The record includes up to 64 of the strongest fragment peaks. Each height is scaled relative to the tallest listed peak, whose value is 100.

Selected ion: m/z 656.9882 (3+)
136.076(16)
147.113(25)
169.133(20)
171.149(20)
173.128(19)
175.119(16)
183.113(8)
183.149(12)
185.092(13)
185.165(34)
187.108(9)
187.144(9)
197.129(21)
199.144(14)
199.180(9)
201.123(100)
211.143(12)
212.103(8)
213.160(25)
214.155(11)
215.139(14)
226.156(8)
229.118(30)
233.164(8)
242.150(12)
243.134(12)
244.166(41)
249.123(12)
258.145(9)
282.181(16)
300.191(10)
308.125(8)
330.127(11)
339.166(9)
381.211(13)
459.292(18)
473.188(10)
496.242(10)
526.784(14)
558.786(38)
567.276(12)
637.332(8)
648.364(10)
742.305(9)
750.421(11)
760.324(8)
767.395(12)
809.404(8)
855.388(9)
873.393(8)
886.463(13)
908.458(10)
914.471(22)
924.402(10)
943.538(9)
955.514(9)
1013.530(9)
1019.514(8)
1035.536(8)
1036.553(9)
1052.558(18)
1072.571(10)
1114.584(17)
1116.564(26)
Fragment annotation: a2 201.12; y2 244.17; y10²⁺ 558.79; b2 229.12; y10 1116.56; y1 147.11; y10-CH4SO 1052.56; y10-CH4SO²⁺ 526.78; b4 473.19; y9-CH4SO 955.51; y9 1019.51; y2-H2O 226.16
First choice: DLEDPSPVPGM[+15.9949]EEVTLPK, probable
Mods: oxidation on M11
Monoisotopic mass: 1967.9398 Da
Share of listed intensity explained: 34%
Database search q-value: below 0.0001
Protein match: SWI/SNF complex subunit SMARCC1 isoform X1 (smarcc1a, F1Q9K1)
Species: Danio rerio
Observed mass: 1967.943 Da

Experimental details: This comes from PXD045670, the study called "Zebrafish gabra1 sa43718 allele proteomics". The sample originates from Danio rerio. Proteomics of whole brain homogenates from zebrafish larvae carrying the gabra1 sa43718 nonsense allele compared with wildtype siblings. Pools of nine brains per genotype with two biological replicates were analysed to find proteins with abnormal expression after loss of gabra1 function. Cleaved with trypsin. The mass spectrometer used for acquisition was Q Exactive.